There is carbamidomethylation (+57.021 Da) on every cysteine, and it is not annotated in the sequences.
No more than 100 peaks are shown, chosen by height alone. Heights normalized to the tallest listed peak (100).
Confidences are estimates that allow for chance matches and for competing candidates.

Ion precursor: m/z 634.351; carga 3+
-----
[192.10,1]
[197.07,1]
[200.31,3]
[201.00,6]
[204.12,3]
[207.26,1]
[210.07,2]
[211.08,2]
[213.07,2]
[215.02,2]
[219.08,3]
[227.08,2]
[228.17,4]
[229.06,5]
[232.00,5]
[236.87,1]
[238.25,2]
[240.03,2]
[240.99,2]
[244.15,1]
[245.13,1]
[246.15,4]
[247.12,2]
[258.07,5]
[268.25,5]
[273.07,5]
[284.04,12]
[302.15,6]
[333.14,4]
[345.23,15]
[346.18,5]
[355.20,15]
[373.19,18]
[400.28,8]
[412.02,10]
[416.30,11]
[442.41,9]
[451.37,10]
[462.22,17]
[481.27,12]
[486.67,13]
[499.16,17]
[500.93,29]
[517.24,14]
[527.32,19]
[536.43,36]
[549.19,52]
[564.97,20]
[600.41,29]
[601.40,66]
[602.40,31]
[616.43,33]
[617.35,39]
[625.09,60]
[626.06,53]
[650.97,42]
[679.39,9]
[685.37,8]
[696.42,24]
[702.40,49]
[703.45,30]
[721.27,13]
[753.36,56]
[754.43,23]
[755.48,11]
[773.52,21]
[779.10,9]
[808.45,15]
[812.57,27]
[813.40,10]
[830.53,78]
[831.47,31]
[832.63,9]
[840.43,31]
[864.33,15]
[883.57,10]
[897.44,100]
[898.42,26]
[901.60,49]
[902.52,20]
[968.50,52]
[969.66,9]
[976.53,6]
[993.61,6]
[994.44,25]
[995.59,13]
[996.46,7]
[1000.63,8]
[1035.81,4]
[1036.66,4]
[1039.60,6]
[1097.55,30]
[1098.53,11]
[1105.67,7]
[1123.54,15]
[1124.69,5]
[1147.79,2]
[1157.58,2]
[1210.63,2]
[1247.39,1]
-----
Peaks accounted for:
830.53	y9+
601.40	y6+
702.40	y7+
901.60	y10+ or b8+
650.97	b13++
536.43	b10++
831.47	y9+ 13C
602.40	y6+ 13C
600.41	b12++
500.93	y11++ or b9++
773.52	y8+
564.97	b11++
527.32	y5-NH3+ or b10-H2O++
864.33	b18++ or y18-H2O++
345.23	y3+
416.30	y4+
883.57	b8-H2O+ or y10-H2O+
451.37	y10++ or b8++
442.41	y10-H2O++ or b8-H2O++
679.39	b14++
779.10	b16++
400.28	b3+
1000.63	y11+ or b9+
685.37	y7-NH3+
268.25	b2-NH3+
1147.79	y12+
Ranked matches:
1. RKDPGTVFVAGATGQAGIR 99%
Modified residues: none
Calculated monoisotopic mass: 1900.0279 Da
Share of listed intensity explained: 37%
Backbone bonds with an ion: 9 of 18
Neutral mass: 1900.031 Da

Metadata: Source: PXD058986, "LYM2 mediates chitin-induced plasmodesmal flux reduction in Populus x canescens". Species: Populus tremula x Populus alba. The study asks whether poplar LYM2 paralogs and PcLYM2-2 splice variants are made as proteins and bind chitin. Leaf protein extracts of soil-grown grey poplar were enriched on chitin magnetic beads, and the pull-downs were separated by SDS-PAGE, digested in-gel and analysed by LC-MS/MS; there is no control group. Sample details: strain: INRA 717-1B4; material: leaf; extract: chitin bead affinity pull-down, SDS-PAGE gel slice in-gel tryptic digest. Digestion enzyme: trypsin. The measurements were made on LTQ Orbitrap Velos. The fragment scans are low resolution (about ±0.5 m/z).